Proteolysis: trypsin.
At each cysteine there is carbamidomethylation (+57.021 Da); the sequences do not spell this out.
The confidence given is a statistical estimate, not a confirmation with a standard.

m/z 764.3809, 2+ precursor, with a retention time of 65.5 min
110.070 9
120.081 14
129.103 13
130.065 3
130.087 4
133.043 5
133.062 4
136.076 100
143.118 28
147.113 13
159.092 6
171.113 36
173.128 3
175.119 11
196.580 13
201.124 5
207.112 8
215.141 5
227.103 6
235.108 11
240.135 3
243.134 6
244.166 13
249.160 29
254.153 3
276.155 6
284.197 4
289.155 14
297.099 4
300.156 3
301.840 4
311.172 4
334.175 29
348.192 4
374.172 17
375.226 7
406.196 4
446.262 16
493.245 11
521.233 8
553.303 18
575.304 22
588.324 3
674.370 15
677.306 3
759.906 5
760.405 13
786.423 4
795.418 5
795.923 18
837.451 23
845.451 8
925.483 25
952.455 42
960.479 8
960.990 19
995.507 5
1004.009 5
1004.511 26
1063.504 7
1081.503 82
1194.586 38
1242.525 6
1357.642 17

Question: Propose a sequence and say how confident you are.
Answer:
* VAYLEDYVEAVEK 99%

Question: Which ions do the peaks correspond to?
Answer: 136.076: immonium Y | 1081.503: y9 | 952.455: y8 | 1194.586: y10 | 171.113: b2 | 334.175: b3 | 143.118: a2 | 575.304: y5 | 1357.642: y11 | 446.262: y4 | 674.370: y6 | 129.103: y1-H2O | 147.113: y1 | 235.108: internal AY | 207.112: internal AY-CO | 1063.504: y9-H2O | 375.226: y3 | 243.134: internal LE | 276.155: y2 | 215.141: internal LE-CO | 348.192: internal AYL | 406.196: internal YLE | 130.087: y1-NH3 | 300.156: internal VEA

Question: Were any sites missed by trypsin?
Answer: None.

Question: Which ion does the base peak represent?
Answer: You are looking at immonium Y at m/z 136.076, which corresponds to the immonium ion of tyrosine.

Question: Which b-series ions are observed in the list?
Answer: b2 and b3.